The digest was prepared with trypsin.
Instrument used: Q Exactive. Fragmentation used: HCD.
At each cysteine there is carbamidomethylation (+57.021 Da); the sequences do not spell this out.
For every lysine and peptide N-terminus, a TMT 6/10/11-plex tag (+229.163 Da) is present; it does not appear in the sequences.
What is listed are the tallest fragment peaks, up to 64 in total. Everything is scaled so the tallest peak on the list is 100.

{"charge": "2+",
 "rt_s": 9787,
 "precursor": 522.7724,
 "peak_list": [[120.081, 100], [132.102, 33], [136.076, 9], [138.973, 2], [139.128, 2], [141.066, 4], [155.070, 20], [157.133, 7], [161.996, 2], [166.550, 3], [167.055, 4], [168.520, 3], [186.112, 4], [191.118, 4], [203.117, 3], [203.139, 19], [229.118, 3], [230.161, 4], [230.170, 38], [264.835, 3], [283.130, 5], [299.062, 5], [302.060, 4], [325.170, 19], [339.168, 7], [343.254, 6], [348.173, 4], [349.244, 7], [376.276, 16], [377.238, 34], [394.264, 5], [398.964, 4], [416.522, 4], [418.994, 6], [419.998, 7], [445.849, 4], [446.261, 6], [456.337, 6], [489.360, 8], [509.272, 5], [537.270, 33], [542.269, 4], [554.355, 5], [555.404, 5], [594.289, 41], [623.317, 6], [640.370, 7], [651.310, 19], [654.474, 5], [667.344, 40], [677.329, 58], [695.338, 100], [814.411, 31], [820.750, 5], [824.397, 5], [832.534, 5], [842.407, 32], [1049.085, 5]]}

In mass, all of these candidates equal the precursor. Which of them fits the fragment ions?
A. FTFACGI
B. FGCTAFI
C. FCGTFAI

Choice C (FCGTFAI). b and y ions that find a matching peak: 2 for A, 4 for B and 7 for C.

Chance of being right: 0.99
Peaks accounted for: {"120.081": "imm(F)", "132.102": "y1", "203.139": "y2", "230.170": "tag ion", "349.244": "a1", "377.238": "b1", "509.272": "a2", "537.270": "b2", "594.289": "b3", "667.344": "a4", "677.329": "b4-H2O", "695.338": "b4", "814.411": "a5", "824.397": "b5-H2O", "842.407": "b5"}